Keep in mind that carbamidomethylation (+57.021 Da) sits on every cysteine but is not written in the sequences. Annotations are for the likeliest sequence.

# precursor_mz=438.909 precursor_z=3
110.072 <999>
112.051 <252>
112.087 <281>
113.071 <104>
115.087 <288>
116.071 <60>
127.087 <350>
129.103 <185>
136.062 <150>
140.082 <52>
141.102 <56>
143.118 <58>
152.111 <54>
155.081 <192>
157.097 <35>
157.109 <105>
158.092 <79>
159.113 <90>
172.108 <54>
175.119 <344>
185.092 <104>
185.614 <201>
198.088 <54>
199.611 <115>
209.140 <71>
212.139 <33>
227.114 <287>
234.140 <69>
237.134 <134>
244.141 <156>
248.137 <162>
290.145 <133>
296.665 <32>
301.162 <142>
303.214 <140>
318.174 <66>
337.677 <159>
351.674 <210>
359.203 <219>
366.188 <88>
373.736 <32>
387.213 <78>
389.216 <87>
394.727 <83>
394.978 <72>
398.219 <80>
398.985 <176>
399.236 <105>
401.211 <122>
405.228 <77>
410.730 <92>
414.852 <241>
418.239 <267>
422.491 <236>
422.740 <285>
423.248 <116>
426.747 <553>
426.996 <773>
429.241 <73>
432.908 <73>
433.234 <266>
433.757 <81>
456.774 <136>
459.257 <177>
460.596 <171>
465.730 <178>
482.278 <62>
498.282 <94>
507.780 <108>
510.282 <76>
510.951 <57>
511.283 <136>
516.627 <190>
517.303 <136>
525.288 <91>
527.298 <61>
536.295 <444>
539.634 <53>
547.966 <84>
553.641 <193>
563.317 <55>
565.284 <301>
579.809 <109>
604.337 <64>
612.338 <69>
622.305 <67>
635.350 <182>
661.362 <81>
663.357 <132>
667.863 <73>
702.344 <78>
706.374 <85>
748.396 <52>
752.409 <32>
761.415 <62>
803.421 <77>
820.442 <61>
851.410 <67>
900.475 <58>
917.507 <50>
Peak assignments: imm. H = 110.072; y10^2+ = 536.295; y1 = 175.119; b2-NH3 = 227.114; imm. R-NH3 = 112.087; parent-NH3^3+ = 433.234; y3 = 359.203; y8^2+ = 459.257; b5^2+ = 248.137; b2 = 244.141; b3 = 301.162; b7 = 663.357; b4^2+ = 199.611; y9^2+ = 507.780; y1-H2O = 157.109; y4-NH3 = 498.282; y7^2+ = 410.730; y6-NH3 = 706.374; b4 = 398.219; y1-NH3 = 158.092; y7-NH3 = 803.421; parent-H2O^3+ = 432.908; y5-NH3^2+ = 318.174; y8-NH3 = 900.475; y8 = 917.507; b6^2+ = 296.665
Top candidate: SRGPPPAHRPSR (confidence 99%)
Modifications: none; Molecular formula: C55H91N23O15; Monoisotopic mass: 1313.7065 Da; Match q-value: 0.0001; Protein match: Pal1-domain-containing protein (NCU00687, Q7SHW7); Taxon: Neurospora crassa; Neutral mass: 1313.705 Da; Residues the ladder does not order: S1-R2, H8-R9, P10-S11

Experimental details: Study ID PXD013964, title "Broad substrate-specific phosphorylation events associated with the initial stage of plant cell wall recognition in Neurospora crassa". Species of origin: Neurospora crassa. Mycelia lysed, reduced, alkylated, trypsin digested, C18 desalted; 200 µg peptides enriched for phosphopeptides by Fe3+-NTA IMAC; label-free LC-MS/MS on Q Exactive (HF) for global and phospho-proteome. Sample details: strain: FGSC 2489; genotype: wild type; medium: Vogel's salts, pre-grown on 2% sucrose; treatment: glucomannodextrins; dose: 2 mM; time: 2 minute. Peptides were produced with trypsin as the protease.